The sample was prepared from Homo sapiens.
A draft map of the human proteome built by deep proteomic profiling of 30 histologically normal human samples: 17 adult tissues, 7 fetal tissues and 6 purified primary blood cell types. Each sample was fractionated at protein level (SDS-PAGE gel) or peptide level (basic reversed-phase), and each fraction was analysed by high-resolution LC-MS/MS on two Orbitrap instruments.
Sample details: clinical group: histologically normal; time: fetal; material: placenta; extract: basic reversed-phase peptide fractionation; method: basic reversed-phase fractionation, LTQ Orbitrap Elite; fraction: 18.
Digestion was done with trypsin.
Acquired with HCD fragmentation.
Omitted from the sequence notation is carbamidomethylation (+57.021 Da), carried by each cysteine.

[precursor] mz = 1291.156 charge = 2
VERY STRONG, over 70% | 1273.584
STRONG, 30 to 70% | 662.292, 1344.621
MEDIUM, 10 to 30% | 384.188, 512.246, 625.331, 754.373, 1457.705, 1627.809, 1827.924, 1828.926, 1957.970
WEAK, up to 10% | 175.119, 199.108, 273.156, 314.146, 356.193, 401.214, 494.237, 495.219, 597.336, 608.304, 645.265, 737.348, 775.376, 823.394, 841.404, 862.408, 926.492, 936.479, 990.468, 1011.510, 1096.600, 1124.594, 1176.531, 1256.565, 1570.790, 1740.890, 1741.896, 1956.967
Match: PTGQQLESLGLLAPGEQSLPCTER
Match confidence: 99%
Alternatives: none
Mods: only the fixed ones
Share of listed intensity explained: 96%
Protein match: Metastasis-suppressor KiSS-1 (KISS1, Q15726)
Protein positions: 33-56
Taxon: Homo sapiens
Neutral mass: 2580.297 Da
Peak identities: [(175.119, "y(1)"), (199.108, "b(2)"), (314.146, "int. GQQ"), (356.193, "a(4)"), (384.188, "b(4)"), (494.237, "b(5)-H2O"), (495.219, "b(5)-NH3"), (512.246, "b(5)"), (597.336, "a(6)"), (608.304, "b(6)-NH3"), (625.331, "b(6)"), (645.265, "y(5)-NH3"), (662.292, "y(5)"), (737.348, "b(7)-NH3"), (754.373, "b(7)"), (775.376, "y(6)"), (823.394, "b(8)-H2O"), (841.404, "b(8)"), (862.408, "y(7)"), (936.479, "b(9)-H2O"), (990.468, "y(8)"), (1011.510, "b(10)"), (1096.600, "a(11)"), (1124.594, "b(11)"), (1176.531, "y(10)"), (1256.565, "y(11)-NH3"), (1273.584, "y(11)"), (1344.621, "y(12)"), (1457.705, "y(13)"), (1570.790, "y(14)"), (1627.809, "y(15)"), (1740.890, "y(16)"), (1741.896, "y(16) M+1"), (1827.924, "y(17)"), (1828.926, "y(17) M+1"), (1956.967, "y(18)"), (1957.970, "y(18) M+1")]